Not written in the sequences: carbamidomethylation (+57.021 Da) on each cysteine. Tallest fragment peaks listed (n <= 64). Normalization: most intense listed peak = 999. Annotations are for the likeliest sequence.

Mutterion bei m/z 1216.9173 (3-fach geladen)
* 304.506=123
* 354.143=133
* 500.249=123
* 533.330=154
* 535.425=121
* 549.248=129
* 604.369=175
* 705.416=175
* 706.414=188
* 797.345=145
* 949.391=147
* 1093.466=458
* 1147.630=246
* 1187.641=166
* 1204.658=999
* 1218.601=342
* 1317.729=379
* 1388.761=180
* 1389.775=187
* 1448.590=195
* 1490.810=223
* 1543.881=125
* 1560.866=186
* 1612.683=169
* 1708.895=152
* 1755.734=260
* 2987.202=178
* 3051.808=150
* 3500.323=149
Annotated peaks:
- 533.330: y5
- 604.369: y6
- 705.416: y7
- 1147.630: y11
- 1204.658: y12
- 1317.729: y13
- 1388.761: y14
- 1560.866: y16
- 1093.466: b9
- 1448.590: b13
- 1755.734: b16
- 1187.641: y12-NH3
- 797.345: b14-H2O(2+)
- 354.143: internal HTD
- 1389.775: y14 iso1
Ranking: {"DGYQLYHTDPSGNYSGWFATAIGTNNLTASSVLK": "high, 90%"}
Modifications: none | Error: +3.6 ppm | Matched intensity: 64% | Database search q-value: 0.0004 | Precursor neutral mass: 3647.730 Da | Residues the ladder does not order: D1-D9, P10-N13, Y14-G16, W17-F18, A19-T20, T24-L27, S30-K34

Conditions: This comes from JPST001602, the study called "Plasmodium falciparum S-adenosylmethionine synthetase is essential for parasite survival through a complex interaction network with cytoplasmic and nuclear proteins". Sample details: organism: Plasmodium falciparum; strain: NF54; extract: streptavidin pull-down of biotinylated proteins; method: nanoLC-MS/MS Orbitrap Exploris 480 DDA positive mode. The digesting enzyme was trypsin. The method of fragmentation was HCD.